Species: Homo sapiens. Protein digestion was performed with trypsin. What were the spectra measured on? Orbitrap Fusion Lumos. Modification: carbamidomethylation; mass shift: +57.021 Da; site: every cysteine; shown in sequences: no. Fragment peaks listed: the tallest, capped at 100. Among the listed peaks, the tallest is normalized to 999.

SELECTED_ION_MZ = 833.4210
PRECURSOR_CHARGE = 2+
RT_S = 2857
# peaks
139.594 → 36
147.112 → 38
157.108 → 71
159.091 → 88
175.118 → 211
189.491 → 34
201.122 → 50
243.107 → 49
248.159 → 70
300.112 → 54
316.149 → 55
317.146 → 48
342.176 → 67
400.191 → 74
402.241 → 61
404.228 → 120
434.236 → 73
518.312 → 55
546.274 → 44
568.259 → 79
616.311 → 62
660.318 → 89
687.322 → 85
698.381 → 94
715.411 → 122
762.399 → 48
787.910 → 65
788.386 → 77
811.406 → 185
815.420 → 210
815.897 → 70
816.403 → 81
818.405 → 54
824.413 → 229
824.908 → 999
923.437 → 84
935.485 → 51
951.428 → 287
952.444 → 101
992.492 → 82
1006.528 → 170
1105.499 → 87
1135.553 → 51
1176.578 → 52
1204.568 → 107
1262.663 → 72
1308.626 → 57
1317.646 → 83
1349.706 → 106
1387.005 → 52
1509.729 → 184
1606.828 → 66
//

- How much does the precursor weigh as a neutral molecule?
  The m/z less the proton mass (1.00728), all multiplied by 2, is 1664.827 Da.

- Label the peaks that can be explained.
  [(824.908, "precursor-NH3++"), (951.428, "b8"), (824.413, "precursor-H2O++"), (175.118, "y1"), (1509.729, "y14"), (1006.528, "y10"), (715.411, "y7"), (1204.568, "b11"), (1349.706, "y13"), (698.381, "y7-NH3"), (660.318, "b5"), (1105.499, "b10"), (923.437, "a8"), (1317.646, "b12"), (788.386, "b7"), (157.108, "y1-H2O"), (616.311, "y12-NH3++"), (300.112, "b2-NH3"), (1176.578, "a11"), (935.485, "y9"), (1135.553, "y11"), (201.122, "internal LS")]

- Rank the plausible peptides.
  RCTIEAGYPGVLSSR (almost certain)

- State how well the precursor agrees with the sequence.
  Calculated m/z: 833.4225; error: -1.8 ppm.